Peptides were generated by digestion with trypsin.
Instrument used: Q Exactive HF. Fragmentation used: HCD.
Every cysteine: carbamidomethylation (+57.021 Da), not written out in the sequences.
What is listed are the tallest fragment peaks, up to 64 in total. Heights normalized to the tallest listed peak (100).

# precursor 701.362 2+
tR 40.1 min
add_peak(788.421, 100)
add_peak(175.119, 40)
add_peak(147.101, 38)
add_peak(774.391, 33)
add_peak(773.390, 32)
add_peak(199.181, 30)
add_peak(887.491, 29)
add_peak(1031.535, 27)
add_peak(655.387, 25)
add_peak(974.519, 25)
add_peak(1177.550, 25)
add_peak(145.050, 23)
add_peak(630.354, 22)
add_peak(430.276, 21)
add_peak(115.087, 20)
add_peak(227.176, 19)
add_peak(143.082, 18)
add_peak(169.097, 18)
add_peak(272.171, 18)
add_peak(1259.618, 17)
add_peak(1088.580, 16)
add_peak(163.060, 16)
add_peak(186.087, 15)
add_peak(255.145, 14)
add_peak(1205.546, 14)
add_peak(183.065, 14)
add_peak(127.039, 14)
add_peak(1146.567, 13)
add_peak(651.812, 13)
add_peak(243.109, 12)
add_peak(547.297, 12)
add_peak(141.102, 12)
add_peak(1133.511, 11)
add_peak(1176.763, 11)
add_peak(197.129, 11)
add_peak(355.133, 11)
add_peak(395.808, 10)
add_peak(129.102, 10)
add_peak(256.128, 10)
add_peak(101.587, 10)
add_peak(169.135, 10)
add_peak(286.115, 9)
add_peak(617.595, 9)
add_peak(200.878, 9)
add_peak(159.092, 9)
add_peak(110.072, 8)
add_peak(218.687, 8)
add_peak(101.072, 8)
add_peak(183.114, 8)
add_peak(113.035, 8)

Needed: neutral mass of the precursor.
M = (m/z − 1.00728) × 2 = 1400.709 Da.

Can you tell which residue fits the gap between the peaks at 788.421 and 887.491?
The gap equals 99.070 and corresponds to valine (V), which has a residue mass of 99.068.

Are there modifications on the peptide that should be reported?
No reportable modification.

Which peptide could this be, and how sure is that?
#1 AAGGGGGSVSAAEAAIR (near certain, 99%)

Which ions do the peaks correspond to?
175.119 is y1, 430.276 is y4, 630.354 is y6, 788.421 is y8, 887.491 is y9, 974.519 is y10, 1031.535 is y11, 1088.580 is y12, 1259.618 is y15, 143.082 is b2, 115.087 is a2, 186.087 is internal AGG, 243.109 is internal AGGG